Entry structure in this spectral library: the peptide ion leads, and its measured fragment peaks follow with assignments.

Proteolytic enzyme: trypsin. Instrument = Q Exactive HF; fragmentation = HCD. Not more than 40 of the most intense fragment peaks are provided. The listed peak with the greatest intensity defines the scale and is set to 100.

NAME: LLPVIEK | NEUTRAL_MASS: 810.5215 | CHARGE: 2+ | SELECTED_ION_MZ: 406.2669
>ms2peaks
120.081 (7); 129.102 (10) y(1)-H2O
130.087 (3) y(1)-NH3; 136.076 (2)
147.113 (14) y(1); 164.071 (2)
169.133 (19) internal PV-CO; 175.119 (2)
183.113 (1); 193.097 (2)
197.129 (28) internal PV; 199.159 (3)
199.181 (95) a(2); 200.139 (15)
209.549 (11); 211.145 (2) internal LP
221.093 (2); 227.175 (20) b(2)
240.134 (2); 243.133 (3) internal IE
258.145 (10) y(2)-H2O; 259.143 (1)
276.156 (15) y(2); 284.141 (2)
293.184 (49) y(5)^2; 302.099 (5)
303.201 (2); 310.212 (16) internal LPV
326.174 (1); 327.884 (2)
389.240 (35) y(3); 411.259 (4)
439.255 (18) internal PVIE; 457.267 (2)
488.305 (12) y(4); 516.296 (2)
567.350 (2) y(5)-H2O; 585.361 (100) y(5)
593.340 (21); 698.441 (2) y(6)
//
How sure: 0.99

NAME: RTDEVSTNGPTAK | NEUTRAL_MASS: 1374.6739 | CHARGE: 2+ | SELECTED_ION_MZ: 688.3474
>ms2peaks
129.102 (10) y(1)-H2O; 130.087 (6) y(1)-NH3
142.131 (6); 147.112 (21) y(1)
149.756 (5); 165.531 (5)
186.123 (58); 214.118 (58)
218.149 (26) y(2); 274.259 (6)
285.156 (25) y(6)-H2O^2; 302.096 (40)
373.181 (24) b(3); 416.252 (8) y(4)
428.556 (12); 473.272 (100) y(5)
493.913 (6); 502.224 (6) b(4)
506.337 (5); 536.755 (5)
562.270 (8); 581.293 (24)
581.792 (26); 588.299 (10)
600.253 (5); 601.295 (9) b(5)
666.832 (6); 679.829 (41) precursor-NH3^2
789.374 (8) b(7); 804.412 (32)
875.452 (22); 904.400 (96)
961.425 (25); 962.486 (46)
1090.552 (8); 1091.538 (8)
1161.578 (28); 1230.550 (11)
1231.576 (6)
//
How sure: 0.90

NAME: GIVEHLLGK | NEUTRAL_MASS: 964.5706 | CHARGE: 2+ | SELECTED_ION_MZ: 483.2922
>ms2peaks
102.315 (4); 120.081 (25)
127.087 (5); 129.102 (20) y(1)-H2O
130.086 (7) y(1)-NH3; 136.076 (9)
143.118 (100) a(2); 147.112 (8) y(1)
171.113 (35) b(2); 173.092 (19)
185.165 (5); 191.119 (5)
197.129 (5); 201.086 (7)
201.122 (8); 201.991 (5)
204.133 (11) y(2); 207.112 (8)
208.790 (60); 251.150 (5) internal HL
261.156 (5); 270.180 (8) b(3)
289.202 (4); 302.072 (12)
317.218 (7) y(3); 366.176 (19) internal VEH
380.192 (7) internal EHL; 398.239 (22) y(7)^2
430.301 (10) y(4); 479.260 (10) internal IVEH
567.357 (19) y(5); 592.341 (6)
627.724 (5); 648.255 (6)
649.374 (6) b(6); 696.409 (36) y(6)
723.352 (6); 726.418 (8)
764.396 (11); 795.477 (39) y(7)
//
How sure: 0.99

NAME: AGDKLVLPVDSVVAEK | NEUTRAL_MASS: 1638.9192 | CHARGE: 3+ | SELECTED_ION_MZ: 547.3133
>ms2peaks
129.102 (20) y(1)-H2O; 147.113 (9) y(1)
149.251 (4); 169.133 (41) internal PV-CO
197.128 (10) internal PV; 199.181 (9)
209.730 (27); 209.755 (16)
228.133 (5); 248.161 (6)
278.675 (5); 284.122 (5) internal VDS-H2O
302.094 (20); 302.133 (8) internal VDS
312.154 (21) internal PVD; 347.192 (25) y(3)
390.713 (5); 397.744 (9) b(8)^2
412.266 (4); 446.266 (29) y(4)
472.256 (24) y(9)^2; 485.272 (11) b(5)
551.723 (6); 556.344 (7) a(6)
584.342 (61) b(6); 584.875 (7)
597.318 (6); 632.358 (23) y(6)
668.918 (24); 681.390 (6)
697.424 (100) b(7); 747.387 (77) y(7)
846.454 (17) y(8); 867.412 (7)
943.516 (33) y(9); 944.499 (8)
//
How sure: 0.99